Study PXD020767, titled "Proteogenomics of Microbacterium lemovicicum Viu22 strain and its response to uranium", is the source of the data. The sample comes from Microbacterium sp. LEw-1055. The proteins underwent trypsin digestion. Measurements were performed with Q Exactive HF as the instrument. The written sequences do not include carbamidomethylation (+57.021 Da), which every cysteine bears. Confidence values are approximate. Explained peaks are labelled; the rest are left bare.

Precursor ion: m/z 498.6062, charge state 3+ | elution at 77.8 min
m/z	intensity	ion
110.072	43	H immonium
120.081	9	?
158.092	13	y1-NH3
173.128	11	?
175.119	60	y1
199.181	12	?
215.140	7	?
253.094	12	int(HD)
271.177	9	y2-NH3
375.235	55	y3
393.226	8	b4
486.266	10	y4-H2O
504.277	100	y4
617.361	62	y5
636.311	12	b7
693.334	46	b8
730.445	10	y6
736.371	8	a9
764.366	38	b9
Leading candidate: AALHDGAGALLESLR
Reliability: 99%
Modifications: none | Chemical formula: C64H108N20O21 | Calculated mass: 1492.7998 Da | Mass error: -2.0 ppm | Matched intensity: 93% | Cleavages seen: 8 of 14 | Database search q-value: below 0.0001 | Precursor neutral mass: 1492.797 Da | Order taken from the database: A1-H4, D5-A7, S13-L14